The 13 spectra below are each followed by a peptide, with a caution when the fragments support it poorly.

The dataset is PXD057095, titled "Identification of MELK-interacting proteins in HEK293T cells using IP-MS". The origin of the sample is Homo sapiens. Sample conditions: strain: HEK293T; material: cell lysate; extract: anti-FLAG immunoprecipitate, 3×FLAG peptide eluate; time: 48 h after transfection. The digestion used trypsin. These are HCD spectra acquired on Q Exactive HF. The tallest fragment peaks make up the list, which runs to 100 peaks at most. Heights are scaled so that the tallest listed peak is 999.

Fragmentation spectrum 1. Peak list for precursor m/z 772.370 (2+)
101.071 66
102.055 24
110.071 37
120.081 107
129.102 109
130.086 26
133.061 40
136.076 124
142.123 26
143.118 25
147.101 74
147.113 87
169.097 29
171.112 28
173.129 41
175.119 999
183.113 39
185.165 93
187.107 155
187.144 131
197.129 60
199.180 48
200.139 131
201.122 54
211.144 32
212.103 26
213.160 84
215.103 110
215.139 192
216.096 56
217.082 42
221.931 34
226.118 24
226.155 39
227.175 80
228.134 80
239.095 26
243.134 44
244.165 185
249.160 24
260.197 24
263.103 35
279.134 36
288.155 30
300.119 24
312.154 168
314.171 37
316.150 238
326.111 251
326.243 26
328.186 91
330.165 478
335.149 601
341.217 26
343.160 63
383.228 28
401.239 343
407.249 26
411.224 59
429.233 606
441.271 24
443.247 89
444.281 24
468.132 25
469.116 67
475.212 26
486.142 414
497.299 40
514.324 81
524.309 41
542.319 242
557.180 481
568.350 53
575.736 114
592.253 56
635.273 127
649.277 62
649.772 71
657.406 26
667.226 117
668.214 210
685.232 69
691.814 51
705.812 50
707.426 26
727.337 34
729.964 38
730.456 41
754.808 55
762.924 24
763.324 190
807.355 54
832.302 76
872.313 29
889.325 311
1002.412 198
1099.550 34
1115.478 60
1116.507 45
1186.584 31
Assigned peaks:
175.119: y1 +R
335.149: y2 +C(+57.02)
486.142: y3 +C(+47.98)
557.180: y4 +A
685.232: y5 +Q
832.302: y6 +F
889.325: y7 +G
1002.412: y8 +I
215.139: b2 +IT
330.165: b3 +D
429.233: b4 +V
542.319: b5 +I
468.132: y3-H2O
469.116: y3-NH3
668.214: y5-NH3
197.129: b2-H2O
312.154: b3-H2O
411.224: b4-H2O
524.309: b5-H2O
187.144: a2
401.239: a4
514.324: a5
143.118: int(IG-CO)
171.112: int(IG)
185.165: int(VI-CO)
187.107: int(DV-CO)
199.180: int(II-CO)
213.160: int(VI)
215.103: int(DV)
217.082: int(TD)
227.175: int(II)
316.150: int(TDV)
326.243: int(VII)
328.186: int(DVI)
441.271: int(DVII)
101.071: Imm-Q
120.081: Imm-F
Likeliest peptide: ITDVIIGFQAC(+47.98)C(+57.02)R
Assignment confidence: 90%

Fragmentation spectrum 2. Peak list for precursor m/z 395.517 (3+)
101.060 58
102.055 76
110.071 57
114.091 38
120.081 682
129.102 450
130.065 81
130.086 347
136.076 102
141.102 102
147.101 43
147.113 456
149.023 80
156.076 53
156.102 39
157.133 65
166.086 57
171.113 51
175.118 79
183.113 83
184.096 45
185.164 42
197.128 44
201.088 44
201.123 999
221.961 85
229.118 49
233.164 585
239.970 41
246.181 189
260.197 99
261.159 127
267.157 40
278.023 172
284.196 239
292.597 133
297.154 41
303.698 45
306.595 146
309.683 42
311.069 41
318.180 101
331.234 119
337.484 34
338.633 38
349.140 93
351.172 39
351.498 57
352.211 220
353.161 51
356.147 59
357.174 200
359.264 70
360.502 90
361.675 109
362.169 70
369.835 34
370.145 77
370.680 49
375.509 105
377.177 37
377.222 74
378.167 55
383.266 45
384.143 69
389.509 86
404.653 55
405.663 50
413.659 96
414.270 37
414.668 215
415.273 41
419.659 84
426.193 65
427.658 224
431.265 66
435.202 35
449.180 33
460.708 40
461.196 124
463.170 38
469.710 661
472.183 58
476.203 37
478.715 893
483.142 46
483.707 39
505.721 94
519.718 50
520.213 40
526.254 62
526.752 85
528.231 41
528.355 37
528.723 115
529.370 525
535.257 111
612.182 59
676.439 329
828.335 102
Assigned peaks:
147.113: y1 +K
260.197: y2 +L
331.234: y3 +A
370.680: y6++ +E(+37.95)LE
435.202: y7++ +E
478.715: y8++ +S
535.257: y9++ +L
357.174: y9+++
229.118: b2 +DL
612.182: b5 +SEE(+37.95)
129.102: y1-H2O
130.086: y1-NH3
361.675: y6-H2O++
362.169: y6-NH3++
426.193: y7-H2O++
469.710: y8-H2O++
526.254: y9-H2O++
201.123: a2
389.509: precursor-H2O+++
102.055: Imm-E
Likeliest peptide: DLSEELEALK, carrying a calcium ion in place of two protons (+37.947 Da) at an undetermined site
Assignment confidence: 90%

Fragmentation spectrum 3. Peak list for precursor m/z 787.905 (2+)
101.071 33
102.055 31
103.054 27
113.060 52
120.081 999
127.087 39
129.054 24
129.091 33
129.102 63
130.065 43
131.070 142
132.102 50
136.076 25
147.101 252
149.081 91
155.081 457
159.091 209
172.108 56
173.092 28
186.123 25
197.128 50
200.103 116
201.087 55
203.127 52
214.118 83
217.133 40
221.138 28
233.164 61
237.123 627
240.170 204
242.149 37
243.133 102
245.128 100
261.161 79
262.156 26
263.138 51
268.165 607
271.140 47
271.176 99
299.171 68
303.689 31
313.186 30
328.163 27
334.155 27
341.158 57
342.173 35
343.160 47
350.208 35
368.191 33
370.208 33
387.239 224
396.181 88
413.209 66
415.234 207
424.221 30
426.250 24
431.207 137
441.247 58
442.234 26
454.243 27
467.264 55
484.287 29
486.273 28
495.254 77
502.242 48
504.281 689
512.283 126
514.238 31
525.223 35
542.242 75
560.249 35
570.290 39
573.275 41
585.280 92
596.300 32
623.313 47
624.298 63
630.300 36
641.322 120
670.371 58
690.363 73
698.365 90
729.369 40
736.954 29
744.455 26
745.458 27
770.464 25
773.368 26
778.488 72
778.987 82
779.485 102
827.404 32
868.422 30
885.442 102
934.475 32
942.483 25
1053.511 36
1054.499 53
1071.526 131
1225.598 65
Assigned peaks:
237.123: y2 +FA
350.208: y3 +L
504.281: y5 +PG
690.363: y6 +W
934.475: y8 +PF
200.103: b3 +AAG
299.171: b4 +V
413.209: b5 +N
512.283: b6 +V
641.322: b7 +E
885.442: b9 +PF
1071.526: b10 +W
1225.598: b12 +PG
495.254: b6-NH3
623.313: b7-H2O
624.298: b7-NH3
868.422: b9-NH3
1053.511: b10-H2O
1054.499: b10-NH3
172.108: a3
271.176: a4
484.287: a6
127.087: int(PG-CO)
155.081: int(PG)
186.123: int(VN-CO)
214.118: int(VN)
217.133: int(PF-CO)
233.164: int(LF-CO)
245.128: int(PF)
261.161: int(LF)
268.165: int(PGL)
271.140: int(GVN)
313.186: int(VNV)
334.155: int(FW)
341.158: int(WPG)
343.160: int(NVE)
370.208: int(GVNV)
415.234: int(PGLF)
431.207: int(PFW)
454.243: int(WPGL)
560.249: int(EPFW)
585.280: int(PFWPG)
698.365: int(PFWPGL)
102.055: Imm-E
120.081: Imm-F
159.091: Imm-W
Likeliest peptide: AAGVNVEPFWPGLFA
Assignment confidence: 99%

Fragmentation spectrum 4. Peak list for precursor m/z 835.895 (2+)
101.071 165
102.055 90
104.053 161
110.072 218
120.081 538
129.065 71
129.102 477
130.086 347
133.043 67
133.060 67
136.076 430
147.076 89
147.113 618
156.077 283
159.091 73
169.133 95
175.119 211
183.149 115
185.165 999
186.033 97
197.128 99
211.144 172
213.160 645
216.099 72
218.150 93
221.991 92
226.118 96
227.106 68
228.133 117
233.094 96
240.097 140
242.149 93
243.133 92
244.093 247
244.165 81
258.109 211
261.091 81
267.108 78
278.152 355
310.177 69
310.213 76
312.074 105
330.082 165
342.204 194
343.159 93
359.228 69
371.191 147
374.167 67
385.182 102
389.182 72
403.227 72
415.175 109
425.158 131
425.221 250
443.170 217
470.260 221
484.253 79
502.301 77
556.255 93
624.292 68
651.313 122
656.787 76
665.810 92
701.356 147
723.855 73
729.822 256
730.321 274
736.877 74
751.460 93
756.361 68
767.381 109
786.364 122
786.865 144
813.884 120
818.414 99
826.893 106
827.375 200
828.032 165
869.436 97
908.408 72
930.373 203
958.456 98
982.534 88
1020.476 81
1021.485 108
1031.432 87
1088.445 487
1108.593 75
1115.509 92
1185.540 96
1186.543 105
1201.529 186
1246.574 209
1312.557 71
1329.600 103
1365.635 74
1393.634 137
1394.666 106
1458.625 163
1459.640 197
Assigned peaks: none made
Likeliest peptide: no peptide assigned

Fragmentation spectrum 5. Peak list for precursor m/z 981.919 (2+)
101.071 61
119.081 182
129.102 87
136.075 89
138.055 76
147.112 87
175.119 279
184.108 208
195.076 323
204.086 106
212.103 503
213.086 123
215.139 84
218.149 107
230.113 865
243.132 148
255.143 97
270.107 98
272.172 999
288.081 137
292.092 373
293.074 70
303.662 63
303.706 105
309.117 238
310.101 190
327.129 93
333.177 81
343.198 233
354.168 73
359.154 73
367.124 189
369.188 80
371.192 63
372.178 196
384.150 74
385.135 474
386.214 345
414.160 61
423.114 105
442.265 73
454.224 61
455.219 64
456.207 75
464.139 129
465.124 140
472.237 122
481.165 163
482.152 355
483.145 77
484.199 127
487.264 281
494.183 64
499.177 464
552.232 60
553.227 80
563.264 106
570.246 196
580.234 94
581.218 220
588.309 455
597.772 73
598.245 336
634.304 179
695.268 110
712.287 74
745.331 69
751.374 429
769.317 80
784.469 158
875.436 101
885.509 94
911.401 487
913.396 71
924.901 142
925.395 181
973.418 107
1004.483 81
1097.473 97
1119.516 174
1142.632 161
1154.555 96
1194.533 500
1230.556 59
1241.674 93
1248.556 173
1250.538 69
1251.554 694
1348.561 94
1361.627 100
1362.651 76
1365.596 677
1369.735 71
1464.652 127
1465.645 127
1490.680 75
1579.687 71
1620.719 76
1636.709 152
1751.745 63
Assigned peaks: none made
Likeliest peptide: none found

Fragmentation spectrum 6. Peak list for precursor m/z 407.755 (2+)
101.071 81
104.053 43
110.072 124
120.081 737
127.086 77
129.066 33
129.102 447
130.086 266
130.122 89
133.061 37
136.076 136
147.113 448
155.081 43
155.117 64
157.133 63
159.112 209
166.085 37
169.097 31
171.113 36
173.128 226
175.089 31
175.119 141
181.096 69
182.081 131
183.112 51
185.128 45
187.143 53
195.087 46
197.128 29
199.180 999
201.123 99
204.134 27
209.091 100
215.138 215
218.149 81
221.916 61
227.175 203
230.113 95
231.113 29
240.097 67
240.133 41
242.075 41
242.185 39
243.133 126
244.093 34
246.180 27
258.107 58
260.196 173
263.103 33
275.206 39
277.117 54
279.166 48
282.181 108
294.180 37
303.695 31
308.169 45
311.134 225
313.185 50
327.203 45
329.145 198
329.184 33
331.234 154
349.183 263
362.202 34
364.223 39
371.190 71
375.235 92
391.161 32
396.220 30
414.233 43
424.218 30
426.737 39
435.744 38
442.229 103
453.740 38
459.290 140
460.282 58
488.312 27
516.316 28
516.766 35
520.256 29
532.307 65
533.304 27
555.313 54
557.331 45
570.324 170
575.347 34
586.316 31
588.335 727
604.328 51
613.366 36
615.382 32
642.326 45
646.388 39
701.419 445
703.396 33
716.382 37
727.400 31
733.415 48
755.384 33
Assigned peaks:
147.113: y1 +K
260.196: y2 +L
331.234: y3 +A
459.290: y4 +Q
588.335: y5 +E
701.419: y6 +L
227.175: b2 +LL
555.313: b5 +EQA
129.102: y1-H2O
130.086: y1-NH3
242.185: y2-H2O
570.324: y5-H2O
199.180: a2
311.134: int(EQA-H2O)
313.185: int(QAL)
329.145: int(EQA)
371.190: int(LEQ)
442.229: int(LEQA)
101.071: Imm-Q
Likeliest peptide: LLEQALK
Assignment confidence: 90%

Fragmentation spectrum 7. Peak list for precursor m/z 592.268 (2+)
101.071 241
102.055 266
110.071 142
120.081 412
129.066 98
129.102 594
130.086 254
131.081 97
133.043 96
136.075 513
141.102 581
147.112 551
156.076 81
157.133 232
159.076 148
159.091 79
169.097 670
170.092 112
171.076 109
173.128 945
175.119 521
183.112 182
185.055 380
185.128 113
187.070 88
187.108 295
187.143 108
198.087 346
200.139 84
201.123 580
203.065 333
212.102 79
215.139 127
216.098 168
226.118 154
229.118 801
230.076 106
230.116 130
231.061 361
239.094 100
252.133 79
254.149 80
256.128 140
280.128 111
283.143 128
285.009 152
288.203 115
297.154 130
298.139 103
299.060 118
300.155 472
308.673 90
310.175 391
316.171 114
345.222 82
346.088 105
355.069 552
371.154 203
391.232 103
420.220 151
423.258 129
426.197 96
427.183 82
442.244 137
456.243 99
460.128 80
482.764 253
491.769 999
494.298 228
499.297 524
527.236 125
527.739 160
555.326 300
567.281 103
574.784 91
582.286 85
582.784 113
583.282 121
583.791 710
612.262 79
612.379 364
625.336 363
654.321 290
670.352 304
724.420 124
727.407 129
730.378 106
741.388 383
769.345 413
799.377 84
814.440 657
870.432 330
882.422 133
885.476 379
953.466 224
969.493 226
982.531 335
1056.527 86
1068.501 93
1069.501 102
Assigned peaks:
147.112: y1 +K
310.175: y2 +Y
423.258: y3 +L
494.298: y4 +A
625.336: y5 +M
953.466: y8 +DNV
1068.501: y9 +D
231.061: b2 +DD
346.088: b3 +D
460.128: b4 +N
129.102: y1-H2O
130.086: y1-NH3
203.065: a2
136.075: Imm-Y
1069.501: y9 M+1
Likeliest peptide: DDDNVMALYK
Assignment confidence: 99%

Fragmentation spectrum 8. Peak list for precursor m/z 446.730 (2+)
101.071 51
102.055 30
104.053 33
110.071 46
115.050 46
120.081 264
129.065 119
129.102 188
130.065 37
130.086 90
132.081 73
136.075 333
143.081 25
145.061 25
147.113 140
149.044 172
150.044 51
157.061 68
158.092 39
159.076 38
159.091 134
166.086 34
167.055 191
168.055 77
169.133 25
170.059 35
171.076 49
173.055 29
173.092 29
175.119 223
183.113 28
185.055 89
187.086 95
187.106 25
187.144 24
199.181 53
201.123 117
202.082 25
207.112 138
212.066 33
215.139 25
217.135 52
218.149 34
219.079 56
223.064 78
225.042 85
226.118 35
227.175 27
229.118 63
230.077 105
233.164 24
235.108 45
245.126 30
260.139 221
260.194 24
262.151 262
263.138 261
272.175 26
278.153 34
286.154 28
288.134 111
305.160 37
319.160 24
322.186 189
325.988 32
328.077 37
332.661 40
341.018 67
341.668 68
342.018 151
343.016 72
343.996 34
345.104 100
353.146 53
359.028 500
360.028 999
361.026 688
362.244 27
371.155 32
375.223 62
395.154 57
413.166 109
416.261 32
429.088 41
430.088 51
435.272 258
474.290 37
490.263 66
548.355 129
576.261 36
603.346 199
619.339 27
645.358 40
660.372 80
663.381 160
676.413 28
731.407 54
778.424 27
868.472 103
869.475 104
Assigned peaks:
175.119: y1 +R
322.186: y2 +F
435.272: y3 +L
548.355: y4 +L
663.381: y5 +D
230.077: b2 +NN(+0.98)
345.104: b3 +D
158.092: y1-NH3
305.160: y2-NH3
212.066: b2-H2O
328.077: b3-NH3
202.082: a2
120.081: Imm-F
Likeliest peptide: NN(+0.98)DLLFR
Assignment confidence: 65%
Close rivals: N(+0.98)NDLLFR - 35%
The fragments leave the site open.

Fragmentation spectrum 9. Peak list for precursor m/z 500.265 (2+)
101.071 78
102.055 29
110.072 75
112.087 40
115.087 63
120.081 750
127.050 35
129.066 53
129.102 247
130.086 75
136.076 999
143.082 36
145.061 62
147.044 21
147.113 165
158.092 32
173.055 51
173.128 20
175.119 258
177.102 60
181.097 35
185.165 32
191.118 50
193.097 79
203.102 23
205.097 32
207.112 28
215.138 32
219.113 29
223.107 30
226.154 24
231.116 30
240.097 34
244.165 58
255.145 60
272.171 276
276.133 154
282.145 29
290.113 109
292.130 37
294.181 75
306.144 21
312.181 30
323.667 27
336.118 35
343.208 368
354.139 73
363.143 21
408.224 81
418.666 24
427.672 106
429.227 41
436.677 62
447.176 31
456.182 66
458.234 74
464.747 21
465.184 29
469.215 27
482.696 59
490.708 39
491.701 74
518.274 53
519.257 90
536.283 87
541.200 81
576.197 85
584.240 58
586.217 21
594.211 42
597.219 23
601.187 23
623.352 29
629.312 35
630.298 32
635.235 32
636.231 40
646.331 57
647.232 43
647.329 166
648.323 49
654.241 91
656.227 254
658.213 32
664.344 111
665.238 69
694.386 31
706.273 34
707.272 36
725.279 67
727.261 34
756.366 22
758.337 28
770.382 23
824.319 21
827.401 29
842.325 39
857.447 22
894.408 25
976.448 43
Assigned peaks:
147.113: y1 +K
244.165: y2 +P
623.352: y5 +HEL
312.181: y5++
694.386: y6 +A
857.447: y7 +Y
429.227: y7++
464.747: y8++ +A
143.082: b2 +AA
306.144: b3 +Y
756.366: b7
129.102: y1-H2O
130.086: y1-NH3
226.154: y2-H2O
115.087: a2
102.055: Imm-E
110.072: Imm-H
136.076: Imm-Y
Likeliest peptide: AAYAHELPK
Assignment confidence: 75%

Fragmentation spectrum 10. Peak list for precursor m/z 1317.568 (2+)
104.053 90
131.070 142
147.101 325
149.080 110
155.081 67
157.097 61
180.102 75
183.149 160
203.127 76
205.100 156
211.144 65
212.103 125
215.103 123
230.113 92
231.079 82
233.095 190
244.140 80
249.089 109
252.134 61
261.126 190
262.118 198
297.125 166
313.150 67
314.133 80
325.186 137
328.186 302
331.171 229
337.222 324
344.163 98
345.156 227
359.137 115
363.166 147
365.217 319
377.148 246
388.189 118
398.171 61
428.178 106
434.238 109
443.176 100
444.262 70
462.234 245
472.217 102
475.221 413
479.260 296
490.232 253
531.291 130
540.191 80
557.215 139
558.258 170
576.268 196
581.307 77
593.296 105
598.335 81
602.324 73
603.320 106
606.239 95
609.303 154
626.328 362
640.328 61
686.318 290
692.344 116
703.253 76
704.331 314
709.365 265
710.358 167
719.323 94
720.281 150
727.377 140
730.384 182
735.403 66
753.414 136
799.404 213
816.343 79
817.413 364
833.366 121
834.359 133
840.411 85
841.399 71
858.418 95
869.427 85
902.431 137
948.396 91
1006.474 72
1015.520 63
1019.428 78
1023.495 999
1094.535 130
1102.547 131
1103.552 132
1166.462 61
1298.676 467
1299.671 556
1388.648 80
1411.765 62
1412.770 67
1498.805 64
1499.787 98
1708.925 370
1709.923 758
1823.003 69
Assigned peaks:
297.125: y2 +MF
398.171: y3 +T
869.427: y7
1023.495: y9 +PG
1094.535: y10 +A
212.103: b2 +NP
313.150: b3 +T
428.178: b4 +D
557.215: b5 +E
720.281: b6 +Y
833.366: b7 +L
948.396: b8 +D
1019.428: b9 +A
1166.462: b10 +M(+15.99)
1006.474: y9-NH3
540.191: b5-NH3
703.253: b6-NH3
816.343: b7-NH3
104.053: Imm-M
Likeliest peptide: NPTDEYLDAM(+15.99)MNEAPGPINFTMF
Assignment confidence: 95%

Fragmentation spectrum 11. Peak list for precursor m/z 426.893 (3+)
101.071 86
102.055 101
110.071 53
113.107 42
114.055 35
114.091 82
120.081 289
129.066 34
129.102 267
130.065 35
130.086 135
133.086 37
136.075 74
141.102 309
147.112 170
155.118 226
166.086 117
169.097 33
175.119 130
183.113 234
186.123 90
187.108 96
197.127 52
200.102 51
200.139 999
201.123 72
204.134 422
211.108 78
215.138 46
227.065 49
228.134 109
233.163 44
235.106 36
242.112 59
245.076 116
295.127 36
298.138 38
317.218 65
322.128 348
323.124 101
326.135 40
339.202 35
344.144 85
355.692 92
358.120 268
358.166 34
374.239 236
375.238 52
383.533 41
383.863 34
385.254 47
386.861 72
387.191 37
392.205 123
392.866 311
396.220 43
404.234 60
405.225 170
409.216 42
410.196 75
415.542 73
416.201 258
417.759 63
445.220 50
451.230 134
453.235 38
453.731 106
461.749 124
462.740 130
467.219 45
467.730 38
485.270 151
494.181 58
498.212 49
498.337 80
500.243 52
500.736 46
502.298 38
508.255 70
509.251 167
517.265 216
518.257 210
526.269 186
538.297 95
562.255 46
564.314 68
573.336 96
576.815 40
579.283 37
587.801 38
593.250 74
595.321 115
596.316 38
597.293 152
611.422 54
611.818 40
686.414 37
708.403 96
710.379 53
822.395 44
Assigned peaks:
147.112: y1 +K
204.134: y2 +G
317.218: y3 +I
374.239: y4 +G
502.298: y5 +Q
573.336: y6 +A
686.414: y7 +I
461.749: y9++ +D(+21.98)V
526.269: y10++ +E
228.134: b2 +NI
494.181: b4 +ED(+21.98)
593.250: b5 +V
129.102: y1-H2O
130.086: y1-NH3
186.123: y2-H2O
187.108: y2-NH3
485.270: y5-NH3
453.235: y9-NH3++
517.265: y10-H2O++
211.108: b2-NH3
200.139: a2
101.071: Imm-Q
102.055: Imm-E
Likeliest peptide: NIEDVIAQGIGK and a sodium ion in place of a proton (+21.982 Da), position not fixed by the fragments
Assignment confidence: 90%

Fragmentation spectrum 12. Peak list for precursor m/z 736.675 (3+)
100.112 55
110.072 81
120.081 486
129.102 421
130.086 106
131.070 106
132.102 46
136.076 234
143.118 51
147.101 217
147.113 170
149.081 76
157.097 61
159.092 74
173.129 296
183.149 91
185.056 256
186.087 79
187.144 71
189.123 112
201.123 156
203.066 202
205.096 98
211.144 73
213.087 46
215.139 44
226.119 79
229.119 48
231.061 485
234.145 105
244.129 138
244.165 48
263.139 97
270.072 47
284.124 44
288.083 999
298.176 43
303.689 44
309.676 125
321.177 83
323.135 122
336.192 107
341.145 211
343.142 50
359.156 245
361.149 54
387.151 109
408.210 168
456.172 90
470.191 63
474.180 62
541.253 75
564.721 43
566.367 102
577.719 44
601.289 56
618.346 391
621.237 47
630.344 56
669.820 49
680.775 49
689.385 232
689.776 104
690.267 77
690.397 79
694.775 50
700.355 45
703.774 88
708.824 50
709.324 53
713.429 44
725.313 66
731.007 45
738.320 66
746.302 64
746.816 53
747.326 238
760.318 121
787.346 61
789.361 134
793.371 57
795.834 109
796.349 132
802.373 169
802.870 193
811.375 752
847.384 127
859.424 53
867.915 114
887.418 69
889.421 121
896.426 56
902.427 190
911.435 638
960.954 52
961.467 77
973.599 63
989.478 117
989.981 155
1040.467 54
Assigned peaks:
147.113: y1 +K
234.145: y2 +S
321.177: y3 +S
408.210: y4 +S
618.346: y6 +PI
309.676: y6++
689.385: y7 +A
811.375: y15++
867.915: y16++ +I
911.435: y17++ +S
989.478: y19++ +GV
231.061: b2 +DD
288.083: b3 +G
387.151: b4 +V
474.180: b5 +S
129.102: y1-H2O
130.086: y1-NH3
336.192: y7-H2O++
802.373: y15-H2O++
802.870: y15-NH3++
902.427: y17-H2O++
270.072: b3-H2O
456.172: b5-H2O
203.066: a2
359.156: a4
731.007: precursor-NH3+++
157.097: int(GV)
173.129: int(SI-CO)
183.149: int(IP-CO)
201.123: int(SI)
211.144: int(IP)
226.119: int(GVS-H2O)
244.129: int(GVS)
298.176: int(SIP)
120.081: Imm-F
136.076: Imm-Y
989.981: y19++ M+1
Likeliest peptide: DDGVSIPGEYTSFLAPISSSK + a potassium ion in place of a proton (+37.956 Da) (site open)
Assignment confidence: 90%

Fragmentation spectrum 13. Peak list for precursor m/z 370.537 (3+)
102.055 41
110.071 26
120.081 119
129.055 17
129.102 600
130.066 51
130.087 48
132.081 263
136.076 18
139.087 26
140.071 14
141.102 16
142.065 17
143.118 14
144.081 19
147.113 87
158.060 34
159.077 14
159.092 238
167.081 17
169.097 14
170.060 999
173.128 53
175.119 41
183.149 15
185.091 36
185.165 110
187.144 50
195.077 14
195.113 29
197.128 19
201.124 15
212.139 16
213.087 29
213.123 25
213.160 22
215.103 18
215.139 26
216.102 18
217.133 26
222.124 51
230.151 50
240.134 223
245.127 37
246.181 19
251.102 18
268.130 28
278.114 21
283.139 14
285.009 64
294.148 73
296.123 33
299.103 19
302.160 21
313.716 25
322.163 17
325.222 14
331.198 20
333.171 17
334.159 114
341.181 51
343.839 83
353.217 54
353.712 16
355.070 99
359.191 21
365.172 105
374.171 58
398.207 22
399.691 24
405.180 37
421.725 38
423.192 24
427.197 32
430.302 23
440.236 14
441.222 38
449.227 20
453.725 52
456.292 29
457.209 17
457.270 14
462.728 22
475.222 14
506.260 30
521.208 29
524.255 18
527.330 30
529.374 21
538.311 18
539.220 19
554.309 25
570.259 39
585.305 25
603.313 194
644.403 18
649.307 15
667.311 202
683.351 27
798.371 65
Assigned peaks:
175.119: y1 +R
441.222: y3 +HE
554.309: y4 +I
683.351: y5 +E
798.371: y6 +D
399.691: y6++
449.227: y7++ +V
213.160: b2 +VI
333.171: y5-H2O++
185.165: a2
102.055: Imm-E
110.071: Imm-H
Likeliest peptide: VIVDEIHER
Assignment confidence: 75%